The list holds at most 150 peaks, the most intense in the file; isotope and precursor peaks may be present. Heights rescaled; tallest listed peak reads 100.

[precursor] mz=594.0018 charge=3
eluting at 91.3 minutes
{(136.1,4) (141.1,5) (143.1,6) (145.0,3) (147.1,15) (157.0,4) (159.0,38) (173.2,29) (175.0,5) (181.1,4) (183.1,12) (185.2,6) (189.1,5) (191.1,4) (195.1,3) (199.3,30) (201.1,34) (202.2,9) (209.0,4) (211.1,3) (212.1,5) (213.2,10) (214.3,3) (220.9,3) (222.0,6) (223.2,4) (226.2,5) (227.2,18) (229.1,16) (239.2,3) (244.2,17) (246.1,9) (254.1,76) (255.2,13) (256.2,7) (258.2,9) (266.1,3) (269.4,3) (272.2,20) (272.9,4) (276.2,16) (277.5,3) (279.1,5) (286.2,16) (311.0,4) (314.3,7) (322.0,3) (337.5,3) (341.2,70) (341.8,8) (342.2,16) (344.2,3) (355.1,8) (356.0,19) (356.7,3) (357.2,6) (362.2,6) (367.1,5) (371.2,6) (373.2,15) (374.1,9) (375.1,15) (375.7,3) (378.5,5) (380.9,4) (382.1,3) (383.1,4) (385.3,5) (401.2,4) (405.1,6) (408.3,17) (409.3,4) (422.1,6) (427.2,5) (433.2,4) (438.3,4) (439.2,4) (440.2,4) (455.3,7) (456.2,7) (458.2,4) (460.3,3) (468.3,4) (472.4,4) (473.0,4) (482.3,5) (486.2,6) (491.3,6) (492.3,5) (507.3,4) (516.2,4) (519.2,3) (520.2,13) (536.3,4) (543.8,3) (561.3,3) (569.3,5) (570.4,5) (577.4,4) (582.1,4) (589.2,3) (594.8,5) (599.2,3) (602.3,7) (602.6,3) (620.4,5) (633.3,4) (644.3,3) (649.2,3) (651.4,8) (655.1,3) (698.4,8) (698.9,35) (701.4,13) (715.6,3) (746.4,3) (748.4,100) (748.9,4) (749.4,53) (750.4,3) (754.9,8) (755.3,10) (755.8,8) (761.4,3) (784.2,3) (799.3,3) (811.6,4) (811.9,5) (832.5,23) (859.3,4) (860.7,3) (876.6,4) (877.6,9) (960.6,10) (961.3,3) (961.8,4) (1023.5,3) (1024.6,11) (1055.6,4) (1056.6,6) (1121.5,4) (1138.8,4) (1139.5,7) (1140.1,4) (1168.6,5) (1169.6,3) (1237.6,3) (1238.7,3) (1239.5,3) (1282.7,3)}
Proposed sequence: ASLLSAVDFKPPVNPPK
Chance of being right: 0.99
Modified residues: none; Molecular formula: C83H134N20O23; Calculated monoisotopic mass: 1778.9931 Da; Precursor error: -5.3 ppm; Intensity explained: 30%; Source protein: Calnexin (AB1Y20_007633, A0AB34IVY3); Protein positions: 226-242; Protein's organism: Prymnesium parvum; Measured neutral mass: 1778.984 Da; Order taken from the database: A1-S2, S5-A6, V7-D8, P12-V13
Peaks accounted for: 147.1 y1, 244.2 y2, 341.2 y3, 455.3 y4, 651.4 y6, 748.4 y7, 876.6 y8, 1023.5 y9, 1237.6 y11, 698.4 y13++, 755.3 y14++, 159.0 b2, 272.2 b3, 385.3 b4, 227.2 y2-NH3, 254.1 b3-H2O

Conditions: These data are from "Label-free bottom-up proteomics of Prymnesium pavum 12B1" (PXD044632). The sample was prepared from Prymnesium parvum. The sample: strain: 12B1; material: lyophilized cell pellet; extract: tryptic peptides (urea/SDS lysate). Protein cleavage by trypsin. Fragmentation: HCD; instrument: Orbitrap Fusion. Fragment tolerance: 0.5 m/z.